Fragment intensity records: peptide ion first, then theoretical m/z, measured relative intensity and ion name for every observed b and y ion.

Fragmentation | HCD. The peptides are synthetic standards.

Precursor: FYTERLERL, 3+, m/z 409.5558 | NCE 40
- (132.102, 275) [y1]
- (288.203, 437) [y2]
- (311.139, 62) [b2]
- (343.719, 281) [y5++]
- (408.240, 175) [y6++]
- (417.246, 846) [y3]
- (458.764, 1000) [y7++]
- (530.330, 613) [y4]
- (540.296, 766) [y8++]
- (810.414, 109) [b6]

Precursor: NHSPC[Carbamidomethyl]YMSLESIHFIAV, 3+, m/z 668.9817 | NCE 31
- (118.086, 862) [y1]
- (189.123, 997) [y2]
- (252.109, 1000) [b2]
- (298.616, 74) [b5++]
- (339.141, 786) [b3]
- (380.148, 120) [b6++]
- (445.668, 84) [b7++]
- (489.184, 141) [b8++]
- (586.335, 151) [y5]
- (596.225, 555) [b5]
- (653.763, 52) [b11++]
- (759.288, 766) [b6]
- (778.835, 752) [b13++]
- (786.451, 95) [y7]
- (852.369, 462) [b14++]
- (890.328, 234) [b7]
- (908.911, 156) [b15++]
- (915.493, 162) [y8]
- (944.429, 61) [b16++]
- (977.360, 158) [b8]
- (1028.578, 64) [y9]
- (1090.444, 74) [b9]
- (1115.609, 166) [y10]
- (1306.519, 88) [b11]
- (1419.603, 110) [b12]

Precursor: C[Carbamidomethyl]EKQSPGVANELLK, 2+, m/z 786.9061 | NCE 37
- (147.113, 668) [y1]
- (260.197, 396) [y2]
- (290.081, 670) [b2]
- (373.281, 106) [y3]
- (418.175, 119) [b3]
- (479.227, 73) [b9++]
- (536.248, 95) [b10++]
- (546.234, 353) [b4]
- (616.366, 111) [y5]
- (633.266, 110) [b5]
- (687.404, 237) [y6]
- (843.493, 207) [y8]
- (940.546, 1000) [y9]
- (1027.578, 575) [y10]

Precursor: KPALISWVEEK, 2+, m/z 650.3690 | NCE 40
- (147.113, 1000) [y1]
- (226.155, 302) [b2]
- (276.155, 287) [y2]
- (297.192, 126) [b3]
- (405.198, 165) [y3]
- (410.276, 119) [b4]
- (504.266, 202) [y4]
- (523.360, 104) [b5]
- (586.322, 185) [y10++]
- (690.346, 154) [y5]
- (777.378, 375) [y6]
- (796.472, 124) [b7]
- (890.462, 258) [y7]
- (1003.546, 197) [y8]
- (1024.583, 110) [b9]
- (1074.583, 262) [y9]
- (1171.636, 391) [y10]

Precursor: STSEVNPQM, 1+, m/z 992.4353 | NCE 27
- (189.087, 19) [b2]
- (276.119, 5) [b3]
- (278.117, 66) [y2]
- (375.170, 1000) [y3]
- (405.162, 111) [b4]
- (489.213, 260) [y4]
- (504.230, 85) [b5]
- (588.281, 16) [y5]
- (618.273, 102) [b6]
- (715.326, 25) [b7]
- (843.384, 46) [b8]

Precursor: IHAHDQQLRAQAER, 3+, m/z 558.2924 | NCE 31
- (175.119, 39) [y1]
- (251.150, 242) [b2]
- (322.187, 78) [b3]
- (365.701, 4) [y6++]
- (375.199, 4) [y3]
- (415.699, 3) [b7++]
- (422.243, 4) [y7++]
- (459.246, 5) [b4]
- (486.273, 5) [y8++]
- (503.257, 4) [y4]
- (550.302, 168) [y9++]
- (574.273, 30) [b5]
- (607.815, 90) [y10++]
- (649.839, 3) [b11++]
- (676.345, 352) [y11++]
- (685.358, 6) [b12++]
- (702.332, 3) [b6]
- (711.863, 1000) [y12++]
- (749.879, 19) [b13++]
- (780.393, 36) [y13++]
- (830.390, 3) [b7]

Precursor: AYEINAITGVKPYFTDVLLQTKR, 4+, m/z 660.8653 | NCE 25
- (175.119, 13) [y1]
- (235.108, 323) [b2]
- (364.150, 150) [b3]
- (379.748, 14) [y6++]
- (404.262, 8) [y3]
- (429.282, 12) [y7++]
- (477.234, 25) [b4]
- (486.795, 5) [y8++]
- (494.277, 11) [y12+++]
- (532.320, 22) [y4]
- (536.975, 6) [y13+++]
- (537.319, 18) [y9++]
- (589.005, 14) [y15+++]
- (591.277, 7) [b5]
- (622.688, 63) [y16+++]
- (645.404, 24) [y5]
- (660.382, 88) [y17+++]
- (662.314, 9) [b6]
- (684.061, 76) [y18+++]
- (710.877, 6) [b13++]
- (722.076, 320) [y19+++]
- (740.912, 43) [y12++]
- (759.770, 430) [y20+++]
- (775.398, 17) [b7]
- (802.785, 1000) [y21+++]
- (804.959, 19) [y13++]
- (857.139, 59) [y22+++]
- (883.004, 44) [y15++]
- (933.528, 109) [y16++]
- (990.070, 30) [y17++]
- (1025.588, 15) [y18++]
- (1082.610, 28) [y19++]

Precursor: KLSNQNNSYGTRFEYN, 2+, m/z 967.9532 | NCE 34
- (133.061, 197) [y1]
- (242.186, 540) [b2]
- (296.124, 276) [y2]
- (329.218, 354) [b3]
- (443.261, 178) [b4]
- (571.320, 139) [b5]
- (682.339, 201) [b12++]
- (685.363, 141) [b6]
- (728.336, 248) [y5]
- (799.406, 218) [b7]
- (820.395, 437) [b14++]
- (829.384, 252) [y6]
- (886.405, 1000) [y7]
- (901.926, 202) [b15++]
- (1049.469, 668) [y8]
- (1136.501, 691) [y9]
- (1250.544, 380) [y10]
- (1364.587, 520) [y11]
- (1492.645, 171) [y12]

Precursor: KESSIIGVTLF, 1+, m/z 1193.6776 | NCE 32
- (258.145, 205) [b2]
- (279.170, 34) [y2]
- (345.177, 113) [b3]
- (380.218, 27) [y3]
- (432.209, 98) [b4]
- (536.308, 30) [y5]
- (545.293, 633) [b5]
- (649.392, 60) [y6]
- (658.377, 919) [b6]
- (715.398, 381) [b7]
- (814.467, 1000) [b8]
- (915.515, 523) [b9]
- (1028.599, 385) [b10]

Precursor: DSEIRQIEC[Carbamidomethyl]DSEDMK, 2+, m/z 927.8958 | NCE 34
- (147.113, 401) [y1]
- (278.153, 1000) [y2]
- (332.109, 309) [b3]
- (393.180, 159) [y3]
- (609.255, 370) [y5]
- (842.437, 172) [b7]
- (870.382, 273) [y14++]
- (971.479, 422) [b8]
- (1131.510, 129) [b9]
- (1246.537, 436) [b10]
- (1577.638, 502) [b13]

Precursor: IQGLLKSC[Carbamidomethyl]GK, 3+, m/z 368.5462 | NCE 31
- (147.113, 141) [y1]
- (204.134, 240) [y2]
- (242.150, 82) [b2]
- (290.150, 57) [y5++]
- (299.171, 158) [b3]
- (346.692, 144) [y6++]
- (364.165, 249) [y3]
- (403.234, 94) [y7++]
- (431.744, 195) [y8++]
- (451.197, 1000) [y4]
- (495.774, 34) [y9++]
- (579.292, 752) [y5]
- (692.376, 398) [y6]
- (805.460, 84) [y7]
- (862.482, 64) [y8]

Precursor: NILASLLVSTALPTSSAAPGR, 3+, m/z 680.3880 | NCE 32
- (175.119, 127) [y1]
- (228.134, 255) [b2]
- (329.193, 193) [y3]
- (341.218, 135) [b3]
- (400.230, 86) [y4]
- (412.255, 43) [b4]
- (422.220, 199) [y9++]
- (471.267, 83) [y5]
- (558.299, 100) [y6]
- (612.372, 39) [b6]
- (645.331, 159) [y7]
- (725.456, 85) [b7]
- (746.379, 115) [y8]
- (843.432, 1000) [y9]
- (956.516, 88) [y10]
- (1027.553, 48) [y11]
- (1215.633, 85) [y13]